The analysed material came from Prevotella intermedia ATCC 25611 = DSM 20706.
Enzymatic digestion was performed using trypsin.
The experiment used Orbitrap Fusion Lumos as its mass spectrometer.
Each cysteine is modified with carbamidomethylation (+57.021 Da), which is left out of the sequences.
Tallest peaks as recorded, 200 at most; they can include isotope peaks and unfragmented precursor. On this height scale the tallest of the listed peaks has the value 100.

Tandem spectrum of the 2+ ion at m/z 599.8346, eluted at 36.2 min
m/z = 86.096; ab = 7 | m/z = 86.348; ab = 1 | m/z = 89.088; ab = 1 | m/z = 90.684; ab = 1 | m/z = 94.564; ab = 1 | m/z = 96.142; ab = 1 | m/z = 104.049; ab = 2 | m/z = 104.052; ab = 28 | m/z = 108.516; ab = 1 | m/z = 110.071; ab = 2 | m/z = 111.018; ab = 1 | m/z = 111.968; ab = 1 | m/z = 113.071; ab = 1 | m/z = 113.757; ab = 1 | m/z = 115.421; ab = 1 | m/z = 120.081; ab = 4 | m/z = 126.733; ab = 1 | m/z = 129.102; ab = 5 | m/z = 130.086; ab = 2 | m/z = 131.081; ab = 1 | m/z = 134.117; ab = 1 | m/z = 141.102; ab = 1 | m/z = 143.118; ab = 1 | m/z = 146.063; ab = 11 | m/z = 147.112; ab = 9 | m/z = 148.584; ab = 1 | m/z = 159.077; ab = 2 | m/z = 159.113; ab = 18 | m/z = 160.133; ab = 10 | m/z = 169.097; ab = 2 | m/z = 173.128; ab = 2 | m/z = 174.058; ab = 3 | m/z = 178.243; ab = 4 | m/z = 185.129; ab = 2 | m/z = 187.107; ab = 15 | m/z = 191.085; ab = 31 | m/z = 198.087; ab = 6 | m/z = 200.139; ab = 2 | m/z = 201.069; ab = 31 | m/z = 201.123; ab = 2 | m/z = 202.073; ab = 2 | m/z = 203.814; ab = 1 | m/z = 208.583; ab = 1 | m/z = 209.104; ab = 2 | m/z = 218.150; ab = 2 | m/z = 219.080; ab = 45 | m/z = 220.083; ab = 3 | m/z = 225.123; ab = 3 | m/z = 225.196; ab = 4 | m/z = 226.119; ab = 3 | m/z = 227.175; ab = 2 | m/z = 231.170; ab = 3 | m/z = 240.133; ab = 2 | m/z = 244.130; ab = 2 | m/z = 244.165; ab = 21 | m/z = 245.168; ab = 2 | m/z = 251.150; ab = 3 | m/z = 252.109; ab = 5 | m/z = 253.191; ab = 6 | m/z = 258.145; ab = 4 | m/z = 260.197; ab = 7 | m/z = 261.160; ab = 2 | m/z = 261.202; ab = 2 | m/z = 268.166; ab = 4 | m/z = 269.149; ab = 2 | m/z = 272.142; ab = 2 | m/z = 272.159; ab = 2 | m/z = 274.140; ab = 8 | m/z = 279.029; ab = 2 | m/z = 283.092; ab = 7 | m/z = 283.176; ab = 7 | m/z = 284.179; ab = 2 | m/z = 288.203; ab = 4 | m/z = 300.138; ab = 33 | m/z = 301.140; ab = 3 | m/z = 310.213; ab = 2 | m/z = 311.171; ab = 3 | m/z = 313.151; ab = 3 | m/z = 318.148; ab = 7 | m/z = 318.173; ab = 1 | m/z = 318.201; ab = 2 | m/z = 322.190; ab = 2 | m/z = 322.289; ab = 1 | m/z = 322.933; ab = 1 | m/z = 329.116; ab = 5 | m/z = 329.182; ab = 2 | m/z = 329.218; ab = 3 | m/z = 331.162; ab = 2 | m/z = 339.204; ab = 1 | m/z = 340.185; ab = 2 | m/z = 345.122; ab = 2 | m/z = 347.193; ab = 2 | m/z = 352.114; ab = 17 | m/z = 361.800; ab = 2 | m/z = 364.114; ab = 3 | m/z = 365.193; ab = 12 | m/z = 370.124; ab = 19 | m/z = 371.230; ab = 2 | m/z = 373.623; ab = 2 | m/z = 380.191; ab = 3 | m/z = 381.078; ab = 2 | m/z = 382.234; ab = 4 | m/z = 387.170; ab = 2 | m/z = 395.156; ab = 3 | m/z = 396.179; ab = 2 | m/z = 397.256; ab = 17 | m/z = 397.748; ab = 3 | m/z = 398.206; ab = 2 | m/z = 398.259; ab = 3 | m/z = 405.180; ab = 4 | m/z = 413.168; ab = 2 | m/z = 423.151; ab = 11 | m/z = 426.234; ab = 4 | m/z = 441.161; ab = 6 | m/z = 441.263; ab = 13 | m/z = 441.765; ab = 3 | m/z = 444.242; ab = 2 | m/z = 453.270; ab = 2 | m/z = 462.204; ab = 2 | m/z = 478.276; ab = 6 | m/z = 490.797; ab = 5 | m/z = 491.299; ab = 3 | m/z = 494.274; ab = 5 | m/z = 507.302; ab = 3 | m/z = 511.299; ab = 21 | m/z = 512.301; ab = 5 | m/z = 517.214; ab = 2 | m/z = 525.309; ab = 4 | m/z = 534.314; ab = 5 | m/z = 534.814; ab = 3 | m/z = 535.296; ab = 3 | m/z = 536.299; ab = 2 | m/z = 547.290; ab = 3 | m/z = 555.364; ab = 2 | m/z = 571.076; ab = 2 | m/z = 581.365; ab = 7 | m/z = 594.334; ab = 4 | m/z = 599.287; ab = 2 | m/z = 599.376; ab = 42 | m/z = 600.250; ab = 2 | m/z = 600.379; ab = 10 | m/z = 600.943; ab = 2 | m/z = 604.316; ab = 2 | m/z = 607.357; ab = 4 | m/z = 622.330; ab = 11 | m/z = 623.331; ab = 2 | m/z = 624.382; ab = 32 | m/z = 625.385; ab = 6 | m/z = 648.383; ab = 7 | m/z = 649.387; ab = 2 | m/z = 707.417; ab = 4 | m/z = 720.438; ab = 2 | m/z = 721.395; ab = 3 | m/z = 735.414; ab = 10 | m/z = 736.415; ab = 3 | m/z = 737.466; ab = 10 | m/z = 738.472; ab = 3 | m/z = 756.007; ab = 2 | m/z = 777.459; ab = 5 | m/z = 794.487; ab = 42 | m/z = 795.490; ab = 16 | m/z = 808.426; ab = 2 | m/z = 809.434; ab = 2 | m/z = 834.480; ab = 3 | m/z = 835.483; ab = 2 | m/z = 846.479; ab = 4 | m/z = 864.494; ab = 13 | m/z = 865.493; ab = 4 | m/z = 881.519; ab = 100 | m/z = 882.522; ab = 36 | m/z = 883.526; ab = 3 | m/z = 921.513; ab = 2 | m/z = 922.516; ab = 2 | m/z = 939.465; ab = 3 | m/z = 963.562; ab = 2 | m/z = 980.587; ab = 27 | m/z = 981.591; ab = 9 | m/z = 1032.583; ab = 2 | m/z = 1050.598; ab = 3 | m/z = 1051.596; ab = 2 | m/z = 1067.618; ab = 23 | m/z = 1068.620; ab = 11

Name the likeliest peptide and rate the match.
MSVSGIINHLK
Assignment confidence: high, 99%
Other possibilities: none close

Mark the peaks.
- 86.096: immonium L/I
- 104.052: immonium M
- 110.071: immonium H
- 129.102: y1-18
- 130.086: y1-17
- 147.112: y1
- 159.113: internal SV-28
- 169.097: internal SV-18
- 187.107: internal SV
- 191.085: a2
- 201.069: b2-18
- 202.073: b2-18 13C
- 219.080: b2
- 220.083: b2 13C
- 226.119: internal VSG-18
- 227.175: internal II
- 240.133: internal SGI-18
- 244.130: internal VSG
- 251.150: internal HL
- 252.109: internal NH
- 258.145: internal SGI
- 260.197: y2
- 261.202: y2 13C
- 274.140: internal SVS
- 300.138: b3-18
- 301.140: b3-18 13C
- 318.148: b3
- 331.162: internal SVSG
- 365.193: internal INH
- 371.230: internal SGII
- 387.170: b4-18
- 397.256: y3
- 397.748: y7(2+)
- 398.259: y3 13C
- 405.180: b4
- 441.263: y8(2+)
- 441.765: y8(2+) 13C
- 462.204: b5
- 478.276: internal IINH
- 490.797: y9(2+)
- 491.299: y9(2+) 13C
- 494.274: y4-17
- 511.299: y4
- 512.301: y4 13C
- 525.309: y10-18(2+)
- 534.314: y10(2+)
- 534.814: y10(2+) 13C
- 607.357: y5-17
- 624.382: y5
- 625.385: y5 13C
- 720.438: y6-17
- 737.466: y6
- 738.472: y6 13C
- 777.459: y7-17
- 794.487: y7
- 795.490: y7 13C
- 864.494: y8-17
- 865.493: y8-17 13C
- 881.519: y8
- 882.522: y8 13C
- 883.526: y8 13C2
- 939.465: b9
- 963.562: y9-17
- 980.587: y9
- 981.591: y9 13C
- 1050.598: y10-17
- 1051.596: y10-17 13C
- 1067.618: y10
- 1068.620: y10 13C

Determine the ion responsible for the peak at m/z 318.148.
Peak at m/z 318.148, assigned b3: the first 3 residues (MSV), charge 1+.

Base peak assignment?
m/z 881.519 is identified as y8, representing the last 8 residues (SGIINHLK), charge 1+.

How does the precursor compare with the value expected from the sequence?
Against the calculated m/z of 599.8343, the error is +0.6 ppm.

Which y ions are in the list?
y1, y2, y3, y4, y5, y6, y7, y8, y9 and y10.